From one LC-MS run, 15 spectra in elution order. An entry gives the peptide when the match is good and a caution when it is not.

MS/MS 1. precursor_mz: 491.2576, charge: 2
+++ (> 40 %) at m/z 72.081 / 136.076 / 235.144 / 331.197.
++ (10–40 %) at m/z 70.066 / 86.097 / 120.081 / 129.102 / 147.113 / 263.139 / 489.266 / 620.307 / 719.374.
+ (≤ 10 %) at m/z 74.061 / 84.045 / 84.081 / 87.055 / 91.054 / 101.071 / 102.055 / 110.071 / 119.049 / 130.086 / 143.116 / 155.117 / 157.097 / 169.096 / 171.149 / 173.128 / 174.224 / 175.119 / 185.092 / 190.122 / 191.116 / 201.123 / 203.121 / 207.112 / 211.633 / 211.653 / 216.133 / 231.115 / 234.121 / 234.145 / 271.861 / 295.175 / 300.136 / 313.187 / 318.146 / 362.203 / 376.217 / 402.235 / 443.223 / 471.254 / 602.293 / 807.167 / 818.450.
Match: YVVMSAPSK (0.99)
Modifications: none
Bond coverage: 8 of 8
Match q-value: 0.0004
Matched peaks: [(136.08, "immonium Y"), (235.14, "a2"), (331.20, "y3"), (72.08, "immonium V"), (263.14, "b2"), (719.37, "y7"), (147.11, "y1"), (620.31, "y6"), (489.27, "y5"), (129.10, "y1-18"), (70.07, "immonium P"), (234.15, "y2"), (402.24, "y4"), (313.19, "y3-18"), (84.08, "immonium K-17"), (130.09, "y1-17"), (203.12, "int(VM-28)"), (185.09, "int(PS)"), (231.12, "int(VM)"), (157.10, "int(PS-28)"), (318.15, "int(VMS)"), (216.13, "y2-18"), (300.14, "int(VMS-18)"), (169.10, "int(AP)"), (602.29, "y6-18"), (818.45, "y8"), (362.20, "b3"), (471.25, "y5-18")]

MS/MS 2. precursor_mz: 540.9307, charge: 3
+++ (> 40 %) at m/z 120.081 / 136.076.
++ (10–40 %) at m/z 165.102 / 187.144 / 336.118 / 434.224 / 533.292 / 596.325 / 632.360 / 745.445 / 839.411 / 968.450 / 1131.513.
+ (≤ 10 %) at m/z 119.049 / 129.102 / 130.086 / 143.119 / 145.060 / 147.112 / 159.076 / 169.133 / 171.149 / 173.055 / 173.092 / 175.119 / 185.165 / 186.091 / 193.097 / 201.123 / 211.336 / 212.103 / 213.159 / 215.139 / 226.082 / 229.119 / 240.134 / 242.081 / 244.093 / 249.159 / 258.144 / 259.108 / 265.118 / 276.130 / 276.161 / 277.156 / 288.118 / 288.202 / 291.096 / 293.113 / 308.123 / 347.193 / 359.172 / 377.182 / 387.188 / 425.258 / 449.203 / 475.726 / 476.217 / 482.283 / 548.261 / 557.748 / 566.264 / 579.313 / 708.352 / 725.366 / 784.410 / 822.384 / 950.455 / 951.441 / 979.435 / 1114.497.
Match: FQTLYENENGHIR (0.99)
Modifications: none
Bond coverage: 11 of 12
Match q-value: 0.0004
Matched peaks: [(136.08, "immonium Y"), (120.08, "immonium F"), (187.14, "int(TL-28)"), (1131.51, "y9"), (839.41, "y7"), (596.33, "y5"), (968.45, "y8"), (276.13, "b2"), (175.12, "y1"), (249.16, "int(LY-28)"), (215.14, "int(TL)"), (482.28, "y4"), (259.11, "b2-17"), (265.12, "int(YE-28)"), (725.37, "y6"), (288.20, "y2"), (293.11, "int(YE)"), (822.38, "y7-17"), (359.17, "b3-18"), (377.18, "b3"), (566.26, "y9^2+"), (425.26, "y3"), (475.73, "y8-18^2+"), (1114.50, "y9-17"), (277.16, "int(LY)"), (244.09, "int(EN)"), (557.75, "y9-17^2+"), (226.08, "int(EN-18)"), (476.22, "y8-17^2+")]

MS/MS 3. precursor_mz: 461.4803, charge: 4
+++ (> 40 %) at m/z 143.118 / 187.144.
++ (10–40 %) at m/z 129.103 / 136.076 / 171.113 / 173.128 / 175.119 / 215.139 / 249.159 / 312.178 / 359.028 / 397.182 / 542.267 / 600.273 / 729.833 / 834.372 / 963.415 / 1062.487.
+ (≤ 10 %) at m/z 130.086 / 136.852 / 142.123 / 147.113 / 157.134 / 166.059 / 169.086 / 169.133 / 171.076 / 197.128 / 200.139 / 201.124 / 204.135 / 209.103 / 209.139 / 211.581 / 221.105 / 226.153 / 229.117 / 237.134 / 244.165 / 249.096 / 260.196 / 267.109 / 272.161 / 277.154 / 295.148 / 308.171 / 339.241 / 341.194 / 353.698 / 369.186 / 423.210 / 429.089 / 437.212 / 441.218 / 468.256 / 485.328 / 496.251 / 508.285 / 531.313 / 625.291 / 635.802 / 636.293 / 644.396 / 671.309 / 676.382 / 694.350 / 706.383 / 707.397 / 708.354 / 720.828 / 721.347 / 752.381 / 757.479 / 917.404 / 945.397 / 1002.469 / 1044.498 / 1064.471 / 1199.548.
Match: GITISTAHVEYETEHR (0.99)
Modifications: none
Bond coverage: 12 of 15
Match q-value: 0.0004
Matched peaks: [(187.14, "int(IT-28)"), (143.12, "a2"), (136.08, "immonium Y"), (963.42, "y7"), (1062.49, "y8"), (175.12, "y1"), (312.18, "y2"), (600.27, "y9^2+"), (173.13, "int(IS-28)"), (171.11, "b2"), (834.37, "y6"), (729.83, "y12^2+"), (397.18, "int(STAH)"), (542.27, "y4"), (215.14, "int(IT)"), (201.12, "int(IS)"), (209.10, "int(AH)"), (237.13, "int(HV)"), (209.14, "int(HV-28)"), (671.31, "y5"), (244.17, "a3"), (197.13, "int(IT-18)"), (441.22, "y3"), (308.17, "int(AHV)"), (1199.55, "y9"), (720.83, "y12-18^2+"), (945.40, "y7-18"), (229.12, "int(VE)"), (249.10, "int(EH-18)"), (295.15, "y2-17"), (267.11, "int(EH)"), (437.21, "int(AHVE)"), (272.16, "b3"), (423.21, "y3-18")]

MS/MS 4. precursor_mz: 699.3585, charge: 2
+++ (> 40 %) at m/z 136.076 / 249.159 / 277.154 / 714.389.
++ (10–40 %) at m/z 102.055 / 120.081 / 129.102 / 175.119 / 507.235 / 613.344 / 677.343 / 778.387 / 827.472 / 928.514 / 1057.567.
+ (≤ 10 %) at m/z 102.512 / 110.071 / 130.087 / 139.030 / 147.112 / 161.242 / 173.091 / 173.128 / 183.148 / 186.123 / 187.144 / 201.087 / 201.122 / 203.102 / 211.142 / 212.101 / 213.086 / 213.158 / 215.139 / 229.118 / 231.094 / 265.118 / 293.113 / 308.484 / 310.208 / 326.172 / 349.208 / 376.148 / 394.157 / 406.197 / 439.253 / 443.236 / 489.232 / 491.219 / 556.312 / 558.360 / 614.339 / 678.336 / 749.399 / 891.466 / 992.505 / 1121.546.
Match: LYETLTGIQM[Oxidation]GR (0.99)
Modifications: oxidation on M10
Bond coverage: 7 of 11
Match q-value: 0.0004
Matched peaks: [(249.16, "a2"), (136.08, "immonium Y"), (277.15, "b2"), (778.39, "b7"), (677.34, "y6"), (928.51, "y9-64"), (507.24, "b4"), (175.12, "y1"), (376.15, "int(YET-18)"), (213.09, "int(ET-18)"), (891.47, "b8"), (489.23, "b4-18"), (992.51, "y9"), (406.20, "b3"), (556.31, "y5-64"), (231.09, "int(ET)"), (394.16, "int(YET)"), (1121.55, "y10")]

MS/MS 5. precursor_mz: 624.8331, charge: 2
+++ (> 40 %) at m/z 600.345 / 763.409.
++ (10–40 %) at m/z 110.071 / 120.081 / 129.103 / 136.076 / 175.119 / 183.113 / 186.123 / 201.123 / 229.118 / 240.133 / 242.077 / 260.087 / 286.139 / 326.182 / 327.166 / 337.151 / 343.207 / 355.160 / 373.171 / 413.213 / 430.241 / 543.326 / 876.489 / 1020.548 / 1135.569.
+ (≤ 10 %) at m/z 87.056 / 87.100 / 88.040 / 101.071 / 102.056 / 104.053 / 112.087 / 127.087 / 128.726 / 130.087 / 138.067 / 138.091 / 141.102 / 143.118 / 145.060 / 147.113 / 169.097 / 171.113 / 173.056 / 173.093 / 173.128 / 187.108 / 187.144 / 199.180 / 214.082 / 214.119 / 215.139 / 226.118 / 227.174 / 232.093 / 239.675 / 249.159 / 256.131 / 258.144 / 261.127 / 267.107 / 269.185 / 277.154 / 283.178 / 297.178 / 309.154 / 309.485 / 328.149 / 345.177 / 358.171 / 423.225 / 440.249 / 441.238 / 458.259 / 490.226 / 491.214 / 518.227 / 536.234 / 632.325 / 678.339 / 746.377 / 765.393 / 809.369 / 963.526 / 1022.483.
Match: IDGSLYGISPAR (0.99)
Modifications: none
Bond coverage: 10 of 11
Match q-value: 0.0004
Matched peaks: [(600.35, "y6"), (763.41, "y7"), (355.16, "b4-18"), (430.24, "y4"), (1020.55, "y10"), (229.12, "b2"), (175.12, "y1"), (876.49, "y8"), (1135.57, "y11"), (136.08, "immonium Y"), (201.12, "a2"), (326.18, "y3-17"), (260.09, "int(DGS)"), (343.21, "y3"), (373.17, "b4"), (543.33, "y5"), (286.14, "b3"), (413.21, "y4-17"), (242.08, "int(DGS-18)"), (345.18, "a4"), (169.10, "int(PA)"), (963.53, "y9"), (258.14, "a3"), (249.16, "int(LY-28)"), (141.10, "int(PA-28)"), (171.11, "int(GI)"), (746.38, "y7-17"), (143.12, "int(GI-28)"), (88.04, "immonium D"), (145.06, "int(GS)"), (277.15, "int(LY)"), (173.06, "int(DG)"), (256.13, "int(SPA)"), (112.09, "immonium R-17")]

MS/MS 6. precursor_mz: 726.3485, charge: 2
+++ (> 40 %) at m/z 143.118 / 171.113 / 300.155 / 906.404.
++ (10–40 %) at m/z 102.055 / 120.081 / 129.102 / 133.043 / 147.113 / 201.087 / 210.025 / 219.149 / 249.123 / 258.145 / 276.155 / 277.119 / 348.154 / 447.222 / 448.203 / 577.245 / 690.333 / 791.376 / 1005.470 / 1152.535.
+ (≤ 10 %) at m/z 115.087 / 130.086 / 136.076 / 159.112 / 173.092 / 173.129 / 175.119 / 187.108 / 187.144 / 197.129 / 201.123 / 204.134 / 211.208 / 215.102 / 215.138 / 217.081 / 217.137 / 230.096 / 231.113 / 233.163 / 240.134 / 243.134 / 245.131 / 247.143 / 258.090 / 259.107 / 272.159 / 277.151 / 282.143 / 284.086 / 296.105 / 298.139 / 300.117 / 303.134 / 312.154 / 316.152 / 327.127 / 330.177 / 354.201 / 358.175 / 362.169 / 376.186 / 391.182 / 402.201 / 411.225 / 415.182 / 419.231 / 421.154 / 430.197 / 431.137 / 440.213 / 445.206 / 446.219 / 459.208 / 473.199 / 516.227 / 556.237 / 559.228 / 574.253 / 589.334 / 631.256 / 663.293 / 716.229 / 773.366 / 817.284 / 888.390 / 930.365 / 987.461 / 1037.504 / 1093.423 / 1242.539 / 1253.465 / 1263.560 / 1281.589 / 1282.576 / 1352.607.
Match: VAEFVDTLEGDEK (0.99)
Modifications: none
Bond coverage: 12 of 12
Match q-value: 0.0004
Matched peaks: [(171.11, "b2"), (143.12, "a2"), (906.40, "y8"), (300.16, "b3"), (1005.47, "y9"), (448.20, "y4"), (577.25, "y5"), (791.38, "y7"), (276.16, "y2"), (120.08, "immonium F"), (1152.54, "y10"), (249.12, "int(EF-28)"), (201.09, "int(AE)"), (690.33, "y6"), (348.15, "int(AEF)"), (129.10, "y1-18"), (258.15, "y2-18"), (102.06, "immonium E"), (277.12, "int(EF)"), (219.15, "int(FV-28)"), (447.22, "b4"), (147.11, "y1"), (1281.59, "y11"), (459.21, "int(DTLE)"), (316.15, "int(VDT)"), (419.23, "a4"), (888.39, "y8-18"), (173.09, "int(AE-28)"), (391.18, "y3"), (1352.61, "y12"), (130.09, "y1-17"), (247.14, "int(FV)"), (187.11, "int(VD-28)"), (358.18, "int(EFV-18)"), (272.16, "a3"), (217.08, "int(DT)"), (415.18, "int(LEGD)"), (259.11, "int(EF-18)"), (215.14, "int(TL)"), (215.10, "int(VD)"), (187.14, "int(TL-28)"), (243.13, "int(LE)"), (376.19, "int(EFV)"), (298.14, "int(VDT-18)"), (1263.56, "y11-18"), (430.20, "y4-18"), (987.46, "y9-18"), (197.13, "int(TL-18)"), (362.17, "int(FVD)"), (773.37, "y7-18"), (282.14, "b3-18"), (431.14, "int(EGDE)")]

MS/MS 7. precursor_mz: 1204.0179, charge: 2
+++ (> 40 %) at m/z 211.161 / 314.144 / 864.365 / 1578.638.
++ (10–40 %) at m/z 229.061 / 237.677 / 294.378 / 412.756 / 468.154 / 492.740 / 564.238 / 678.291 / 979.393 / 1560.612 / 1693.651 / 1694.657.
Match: ANQMGLVDPDSATQDWNAAC[Carbamidomethyl]DK (0.90)
Modifications: carbamidomethylation on C20
Bond coverage: 7 of 21
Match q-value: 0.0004
Matched peaks: [(1578.64, "y14"), (314.14, "b3"), (864.37, "y7"), (1694.66, "y15 iso1"), (979.39, "y8"), (564.24, "y5"), (678.29, "y6"), (1560.61, "y14-18"), (1693.65, "y15")]

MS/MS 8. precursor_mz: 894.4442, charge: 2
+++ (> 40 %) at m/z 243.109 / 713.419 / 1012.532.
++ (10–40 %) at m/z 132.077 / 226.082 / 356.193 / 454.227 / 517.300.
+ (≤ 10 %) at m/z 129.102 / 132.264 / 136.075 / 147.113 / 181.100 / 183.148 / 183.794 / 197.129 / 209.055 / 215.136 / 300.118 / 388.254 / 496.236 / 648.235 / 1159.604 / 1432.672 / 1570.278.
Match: NQLGTDFPSDPVEQLK (0.99)
Modifications: none
Bond coverage: 8 of 15
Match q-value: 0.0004
Matched peaks: [(243.11, "b2"), (713.42, "y6"), (1012.53, "y9"), (226.08, "b2-17"), (454.23, "int(PVEQ)"), (356.19, "b3"), (517.30, "y4"), (1159.60, "y10"), (129.10, "y1-18"), (300.12, "int(PSD)"), (388.25, "y3"), (197.13, "int(PV)"), (496.24, "int(PSDPV)"), (147.11, "y1")]

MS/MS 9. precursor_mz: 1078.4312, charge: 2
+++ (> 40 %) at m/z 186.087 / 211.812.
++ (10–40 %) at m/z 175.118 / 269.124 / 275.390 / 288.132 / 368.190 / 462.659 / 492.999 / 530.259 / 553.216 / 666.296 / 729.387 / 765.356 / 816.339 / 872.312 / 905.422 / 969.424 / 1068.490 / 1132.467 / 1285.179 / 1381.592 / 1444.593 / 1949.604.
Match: ANFEGEC[Carbamidomethyl]SEVGM[Oxidation]YLC[Carbamidomethyl]M[Oxidation]AR (0.60)
Matched peaks: [(186.09, "b2"), (666.30, "y5"), (969.42, "y8-64"), (175.12, "y1"), (553.22, "y4"), (1068.49, "y9-64"), (1444.59, "y12-64")]

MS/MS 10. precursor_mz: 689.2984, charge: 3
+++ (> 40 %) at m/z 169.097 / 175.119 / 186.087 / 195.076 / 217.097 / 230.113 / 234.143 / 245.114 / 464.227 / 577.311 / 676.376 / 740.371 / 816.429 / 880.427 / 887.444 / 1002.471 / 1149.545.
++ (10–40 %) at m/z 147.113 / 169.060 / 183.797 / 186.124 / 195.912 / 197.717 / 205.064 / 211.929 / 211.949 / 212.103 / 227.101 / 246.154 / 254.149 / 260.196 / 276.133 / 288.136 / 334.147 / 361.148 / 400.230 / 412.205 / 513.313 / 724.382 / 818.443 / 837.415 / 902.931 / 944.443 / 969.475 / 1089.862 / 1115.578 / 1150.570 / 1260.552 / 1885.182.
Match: ANFQGEC[Carbamidomethyl]SEVGM[Oxidation]YLAM[Oxidation]AR (0.90)
Modifications: carbamidomethylation on C7, oxidation on M12 and oxidation on M16
Bond coverage: 7 of 17
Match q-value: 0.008
Matched peaks: [(676.38, "y6-64"), (577.31, "y5"), (880.43, "y8-64"), (186.09, "b2"), (740.37, "y6"), (464.23, "y4"), (175.12, "y1"), (513.31, "y5-64"), (169.06, "b2-17"), (400.23, "y4-64"), (246.15, "y2"), (944.44, "y8")]

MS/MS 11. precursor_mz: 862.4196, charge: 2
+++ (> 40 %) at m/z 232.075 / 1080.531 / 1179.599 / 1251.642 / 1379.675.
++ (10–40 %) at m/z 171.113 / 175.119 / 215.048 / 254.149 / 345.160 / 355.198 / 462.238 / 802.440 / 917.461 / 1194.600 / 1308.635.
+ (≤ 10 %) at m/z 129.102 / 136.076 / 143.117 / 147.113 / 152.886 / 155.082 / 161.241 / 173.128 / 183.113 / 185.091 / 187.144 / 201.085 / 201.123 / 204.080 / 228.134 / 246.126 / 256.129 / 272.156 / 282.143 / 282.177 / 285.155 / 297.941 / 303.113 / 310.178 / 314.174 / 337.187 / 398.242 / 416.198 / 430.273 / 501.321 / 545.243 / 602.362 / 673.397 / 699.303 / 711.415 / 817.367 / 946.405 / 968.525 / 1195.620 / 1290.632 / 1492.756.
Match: AC[Carbamidomethyl]IAEVYDEATAAAIR (0.99)
Modifications: carbamidomethylation on C2
Bond coverage: 12 of 15
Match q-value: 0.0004
Matched peaks: [(1080.53, "y10"), (232.08, "b2"), (1179.60, "y11"), (1379.68, "y13"), (917.46, "y9"), (802.44, "y8"), (345.16, "b3"), (1308.64, "y12"), (175.12, "y1"), (1492.76, "y14"), (136.08, "immonium Y"), (416.20, "b4"), (673.40, "y7"), (602.36, "y6"), (1290.63, "y12-18"), (545.24, "b5"), (204.08, "a2"), (430.27, "y4"), (201.09, "int(AE)"), (501.32, "y5")]

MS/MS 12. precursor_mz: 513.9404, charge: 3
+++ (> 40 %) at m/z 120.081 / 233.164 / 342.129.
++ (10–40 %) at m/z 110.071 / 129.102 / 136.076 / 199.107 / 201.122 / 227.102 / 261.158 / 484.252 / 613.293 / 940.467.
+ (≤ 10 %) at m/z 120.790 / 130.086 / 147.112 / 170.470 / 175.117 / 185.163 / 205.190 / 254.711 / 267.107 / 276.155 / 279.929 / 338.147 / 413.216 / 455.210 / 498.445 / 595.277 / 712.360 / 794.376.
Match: FLLPEDIVEAHEK (0.99)
Modifications: none
Bond coverage: 8 of 12
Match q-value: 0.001
Matched peaks: [(120.08, "immonium F"), (233.16, "a2"), (342.13, "int(PED)"), (261.16, "b2"), (940.47, "y8"), (613.29, "y5"), (129.10, "y1-18"), (110.07, "immonium H"), (199.11, "int(PE-28)"), (484.25, "y4"), (227.10, "int(PE)"), (338.15, "int(EAH)"), (455.21, "int(LPED)"), (712.36, "y6"), (413.22, "y3"), (267.11, "int(HE)"), (130.09, "y1-17"), (276.16, "y2"), (147.11, "y1"), (595.28, "y5-18")]

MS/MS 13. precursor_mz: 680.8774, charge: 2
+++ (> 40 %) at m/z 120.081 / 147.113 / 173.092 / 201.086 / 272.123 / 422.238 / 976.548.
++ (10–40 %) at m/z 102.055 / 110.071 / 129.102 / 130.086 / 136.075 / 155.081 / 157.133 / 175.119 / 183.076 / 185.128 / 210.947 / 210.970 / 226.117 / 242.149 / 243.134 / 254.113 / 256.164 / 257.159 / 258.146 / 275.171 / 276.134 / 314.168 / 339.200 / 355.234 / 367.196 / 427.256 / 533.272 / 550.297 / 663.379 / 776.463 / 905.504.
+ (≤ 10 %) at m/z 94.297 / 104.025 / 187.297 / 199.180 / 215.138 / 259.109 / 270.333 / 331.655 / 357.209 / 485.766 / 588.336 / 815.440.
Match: EAALAELLQFQK (0.99)
Modifications: none
Bond coverage: 10 of 11
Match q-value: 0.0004
Matched peaks: [(120.08, "immonium F"), (201.09, "b2"), (272.12, "b3"), (976.55, "y8"), (173.09, "a2"), (147.11, "y1"), (422.24, "y3"), (129.10, "y1-18"), (314.17, "int(LAE)"), (663.38, "y5"), (185.13, "int(AL)"), (367.20, "b4-18"), (776.46, "y6"), (258.15, "y2-17"), (130.09, "y1-17"), (276.13, "int(QF)"), (550.30, "y4"), (275.17, "y2"), (905.50, "y7"), (157.13, "int(AL-28)"), (256.16, "int(AAL)"), (533.27, "y4-17"), (254.11, "b3-18"), (183.08, "b2-18"), (242.15, "int(LQ)"), (427.26, "int(LAEL)"), (243.13, "int(EL)"), (355.23, "int(LLQ)"), (102.06, "a1"), (257.16, "y2-18"), (215.14, "int(EL-28)")]

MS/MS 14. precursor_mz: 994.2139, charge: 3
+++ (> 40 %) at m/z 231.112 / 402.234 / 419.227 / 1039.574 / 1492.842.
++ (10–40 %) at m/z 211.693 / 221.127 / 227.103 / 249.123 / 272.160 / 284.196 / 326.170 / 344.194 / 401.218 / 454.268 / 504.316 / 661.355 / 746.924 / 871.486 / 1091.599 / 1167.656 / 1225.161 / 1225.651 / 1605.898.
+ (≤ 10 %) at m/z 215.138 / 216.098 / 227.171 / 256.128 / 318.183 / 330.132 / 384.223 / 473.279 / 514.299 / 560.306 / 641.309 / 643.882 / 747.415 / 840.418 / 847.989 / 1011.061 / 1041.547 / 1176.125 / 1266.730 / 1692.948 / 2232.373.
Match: FTIGIVDDVTNLSLPEVKPAPITSAPGTK (0.99)
Modifications: none
Bond coverage: 15 of 28
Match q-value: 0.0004
Matched peaks: [(1039.57, "y11"), (1492.84, "y15"), (402.23, "y4"), (231.11, "b2-18"), (419.23, "b4"), (249.12, "b2"), (871.49, "y9"), (221.13, "a2"), (326.17, "int(PEV)"), (1167.66, "y12"), (746.92, "y15^2+"), (227.10, "int(PE)"), (1225.16, "y24^2+"), (454.27, "int(PEVK)"), (272.16, "int(TIG)"), (661.36, "y7"), (284.20, "int(IGI)"), (344.19, "b3-18"), (1605.90, "y16"), (401.22, "b4-18"), (514.30, "b5-18"), (1692.95, "y17"), (560.31, "y6"), (1266.73, "y13"), (384.22, "y4-18"), (216.10, "int(TN)"), (473.28, "y5"), (256.13, "int(SAP)"), (215.14, "int(TI)"), (1011.06, "y20^2+")]

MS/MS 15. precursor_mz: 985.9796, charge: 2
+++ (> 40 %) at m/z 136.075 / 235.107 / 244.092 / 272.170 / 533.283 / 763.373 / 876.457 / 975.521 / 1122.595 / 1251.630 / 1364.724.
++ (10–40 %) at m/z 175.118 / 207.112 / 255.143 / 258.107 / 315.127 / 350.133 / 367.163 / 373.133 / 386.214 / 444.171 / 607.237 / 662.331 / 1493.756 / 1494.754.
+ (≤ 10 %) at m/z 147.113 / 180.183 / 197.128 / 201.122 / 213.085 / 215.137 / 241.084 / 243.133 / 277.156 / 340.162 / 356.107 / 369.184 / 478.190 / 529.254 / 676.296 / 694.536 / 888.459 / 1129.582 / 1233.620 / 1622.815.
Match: YADQEIEFVITEFNPR (0.99)
Modifications: none
Bond coverage: 14 of 15
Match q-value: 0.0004
Matched peaks: [(1122.60, "y9"), (1251.63, "y10"), (876.46, "y7"), (763.37, "y6"), (136.08, "immonium Y"), (975.52, "y8"), (1364.72, "y11"), (533.28, "y4"), (272.17, "y2"), (235.11, "b2"), (244.09, "int(DQ)"), (350.13, "b3"), (607.24, "b5"), (1494.75, "y12 iso1"), (373.13, "int(DQE)"), (1493.76, "y12"), (444.17, "int(ADQE)"), (255.14, "y2-17"), (258.11, "int(QE)"), (207.11, "a2"), (662.33, "y5"), (386.21, "y3"), (175.12, "y1"), (315.13, "int(ADQ)"), (369.18, "y3-17"), (478.19, "b4"), (1233.62, "y10-18"), (243.13, "int(EI)"), (215.14, "int(IT)"), (197.13, "int(IT-18)")]

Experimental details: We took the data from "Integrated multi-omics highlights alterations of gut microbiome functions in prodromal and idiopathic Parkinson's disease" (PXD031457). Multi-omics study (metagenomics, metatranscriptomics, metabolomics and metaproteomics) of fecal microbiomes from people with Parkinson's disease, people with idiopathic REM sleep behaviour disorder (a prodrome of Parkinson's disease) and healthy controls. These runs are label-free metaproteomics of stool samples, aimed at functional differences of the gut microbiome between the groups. Recorded for this sample: organism: human gut metagenome; material: feces. Digestion was done with trypsin. Measured on Q Exactive HF.